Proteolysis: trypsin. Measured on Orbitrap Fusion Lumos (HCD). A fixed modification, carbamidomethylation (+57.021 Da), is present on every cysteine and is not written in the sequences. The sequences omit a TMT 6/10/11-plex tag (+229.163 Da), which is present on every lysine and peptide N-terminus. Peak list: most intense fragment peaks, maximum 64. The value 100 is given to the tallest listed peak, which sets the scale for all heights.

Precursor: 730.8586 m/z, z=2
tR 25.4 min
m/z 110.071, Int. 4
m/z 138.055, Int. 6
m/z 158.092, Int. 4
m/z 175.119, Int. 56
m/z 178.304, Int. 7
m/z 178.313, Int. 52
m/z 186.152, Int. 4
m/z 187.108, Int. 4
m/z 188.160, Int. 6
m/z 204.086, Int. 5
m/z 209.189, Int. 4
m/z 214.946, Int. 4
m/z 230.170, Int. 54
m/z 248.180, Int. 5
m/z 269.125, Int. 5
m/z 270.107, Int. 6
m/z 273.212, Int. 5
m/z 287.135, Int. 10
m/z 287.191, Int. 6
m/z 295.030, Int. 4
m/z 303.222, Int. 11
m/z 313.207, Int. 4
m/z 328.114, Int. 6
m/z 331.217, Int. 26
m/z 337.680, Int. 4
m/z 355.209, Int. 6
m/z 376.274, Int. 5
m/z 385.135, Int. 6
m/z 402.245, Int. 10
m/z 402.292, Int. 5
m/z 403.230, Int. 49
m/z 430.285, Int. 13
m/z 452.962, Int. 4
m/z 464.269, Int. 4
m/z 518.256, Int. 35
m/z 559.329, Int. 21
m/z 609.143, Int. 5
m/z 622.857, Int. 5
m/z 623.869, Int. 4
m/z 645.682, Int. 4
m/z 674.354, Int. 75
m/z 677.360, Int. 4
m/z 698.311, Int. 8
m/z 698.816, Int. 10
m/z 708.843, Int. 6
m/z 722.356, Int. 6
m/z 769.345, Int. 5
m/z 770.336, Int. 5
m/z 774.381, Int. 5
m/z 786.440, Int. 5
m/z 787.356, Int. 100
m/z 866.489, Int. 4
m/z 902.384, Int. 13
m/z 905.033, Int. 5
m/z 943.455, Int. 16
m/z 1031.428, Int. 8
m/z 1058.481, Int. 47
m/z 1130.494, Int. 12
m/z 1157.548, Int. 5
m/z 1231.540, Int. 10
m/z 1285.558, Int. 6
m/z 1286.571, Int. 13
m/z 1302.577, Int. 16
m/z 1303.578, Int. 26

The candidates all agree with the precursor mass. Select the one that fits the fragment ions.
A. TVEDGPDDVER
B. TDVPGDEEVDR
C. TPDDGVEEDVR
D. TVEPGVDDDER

A, i.e. TVEDGPDDVER. Matched fragment ions of the b and y series: 14 for A, 6 for B, 6 for C and 9 for D.

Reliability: confident, 99%
Peak labels: 158.092 (y1-NH3), 175.119 (y1), 230.170 (intact tag), 270.107 (int DGP), 287.135 (y2-NH3), 303.222 (a1), 328.114 (int PDD), 331.217 (b1), 385.135 (int DGPD), 402.292 (a2), 403.230 (y3), 430.285 (b2), 518.256 (y4), 559.329 (b3), 674.354 (b4), 769.345 (y7-H2O), 770.336 (y7-NH3), 787.356 (y7), 902.384 (y8), 943.455 (b7), 1031.428 (y9), 1058.481 (b8), 1130.494 (y10), 1157.548 (b9)